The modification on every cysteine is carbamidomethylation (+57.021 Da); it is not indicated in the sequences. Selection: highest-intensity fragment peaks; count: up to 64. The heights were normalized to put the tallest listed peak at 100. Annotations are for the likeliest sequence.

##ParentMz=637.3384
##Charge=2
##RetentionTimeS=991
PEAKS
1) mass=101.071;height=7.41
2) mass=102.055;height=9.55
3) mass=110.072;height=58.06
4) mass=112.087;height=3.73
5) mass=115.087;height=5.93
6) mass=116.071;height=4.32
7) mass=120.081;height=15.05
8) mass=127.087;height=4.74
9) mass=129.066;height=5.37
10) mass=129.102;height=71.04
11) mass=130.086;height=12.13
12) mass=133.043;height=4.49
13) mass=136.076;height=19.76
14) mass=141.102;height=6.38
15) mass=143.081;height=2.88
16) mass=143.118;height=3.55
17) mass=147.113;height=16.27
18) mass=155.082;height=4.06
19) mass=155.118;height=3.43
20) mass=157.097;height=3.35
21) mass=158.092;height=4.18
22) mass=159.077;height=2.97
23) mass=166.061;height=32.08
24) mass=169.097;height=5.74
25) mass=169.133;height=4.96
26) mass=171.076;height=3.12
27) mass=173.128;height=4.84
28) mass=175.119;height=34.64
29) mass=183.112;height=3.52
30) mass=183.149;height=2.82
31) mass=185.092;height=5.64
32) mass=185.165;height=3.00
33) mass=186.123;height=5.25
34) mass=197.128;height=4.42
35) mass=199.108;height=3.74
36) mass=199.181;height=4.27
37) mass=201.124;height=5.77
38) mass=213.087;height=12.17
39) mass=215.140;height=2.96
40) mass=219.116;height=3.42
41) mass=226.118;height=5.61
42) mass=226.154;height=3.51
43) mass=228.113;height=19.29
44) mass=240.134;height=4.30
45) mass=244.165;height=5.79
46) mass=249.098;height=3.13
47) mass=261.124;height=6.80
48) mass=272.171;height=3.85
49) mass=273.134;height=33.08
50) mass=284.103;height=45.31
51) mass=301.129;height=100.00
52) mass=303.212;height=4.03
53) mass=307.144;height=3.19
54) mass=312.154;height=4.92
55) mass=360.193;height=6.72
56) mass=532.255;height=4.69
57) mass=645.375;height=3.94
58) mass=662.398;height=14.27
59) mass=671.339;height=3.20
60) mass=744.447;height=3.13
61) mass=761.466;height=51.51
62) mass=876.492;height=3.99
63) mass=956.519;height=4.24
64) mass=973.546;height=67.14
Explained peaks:
m/z 110.072: immonium H
m/z 112.087: immonium R-NH3
m/z 136.076: immonium Y
m/z 158.092: y1-NH3+
m/z 169.133: internal-VP-CO
m/z 175.119: y1+
m/z 185.092: internal-PD-CO
m/z 197.128: internal-VP
m/z 213.087: internal-PD
m/z 261.124: internal-PY
m/z 273.134: a2+
m/z 301.129: b2+
m/z 303.212: y2+
m/z 312.154: internal-PDV
m/z 360.193: internal-VPY
m/z 645.375: y5-NH3+
m/z 662.398: y5+
m/z 671.339: internal-PDVPYV
m/z 744.447: y6-NH3+
m/z 761.466: y6+
m/z 876.492: y7+
m/z 956.519: y8-NH3+
m/z 973.546: y8+
Hits:
  YHPDVPYVKR, 99%
Modified residues: none
Chemical formula: C60H88N16O15
Calculated monoisotopic mass: 1272.6615 Da
Precursor mass error: +0.6 ppm
Intensity explained: 56%
Bond coverage: 6 of 9
Protein: Band 3 anion transport protein (SLC4A1, P02730)
Position in protein: 818-827
Organism: Homo sapiens

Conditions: Species of origin: Homo sapiens. Recorded for this sample: material: breast tumor biopsy tissue; clinical group: breast adenocarcinoma. Proteolytic enzyme: trypsin. Ion dissociation was performed by HCD.